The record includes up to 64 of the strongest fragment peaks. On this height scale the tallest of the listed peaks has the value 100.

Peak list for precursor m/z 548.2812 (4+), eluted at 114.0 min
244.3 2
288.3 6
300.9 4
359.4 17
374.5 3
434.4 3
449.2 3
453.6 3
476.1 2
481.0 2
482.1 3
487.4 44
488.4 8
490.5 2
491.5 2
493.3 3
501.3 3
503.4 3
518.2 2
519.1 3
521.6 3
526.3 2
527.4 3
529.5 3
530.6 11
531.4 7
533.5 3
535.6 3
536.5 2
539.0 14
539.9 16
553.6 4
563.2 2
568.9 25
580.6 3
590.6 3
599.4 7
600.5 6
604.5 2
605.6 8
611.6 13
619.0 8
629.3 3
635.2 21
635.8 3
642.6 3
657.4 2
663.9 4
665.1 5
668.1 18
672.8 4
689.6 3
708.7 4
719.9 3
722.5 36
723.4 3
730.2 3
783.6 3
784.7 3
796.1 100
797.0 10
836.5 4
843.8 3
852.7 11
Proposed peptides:
- N(+0.98)VKPEHYLNTMDFLQAIR: 0.50
- NVKPEHYLN(+0.98)TMDFLQAIR: 0.45
The site of the modification is ambiguous.
Peaks accounted for (best match):
288.3 y2
359.4 y3
487.4 y4
599.4 b10++
722.5 b12++
796.1 b13++
852.7 b14++
568.9 b14+++
611.6 b15+++
635.2 b16+++
539.0 y9-H2O++
539.9 b9-H2O++
488.4 y4 iso1

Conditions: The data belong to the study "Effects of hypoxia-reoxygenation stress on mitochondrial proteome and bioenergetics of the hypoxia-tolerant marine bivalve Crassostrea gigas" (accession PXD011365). The sample is from Magallana gigas. Experimental condition: material: gill mitochondria; extract: phosphoprotein-enriched mitochondrial proteins. Enzyme used for proteolysis: trypsin. Precursor fragmentation: CID. Low-resolution MS/MS; allow 0.5 m/z on fragment masses.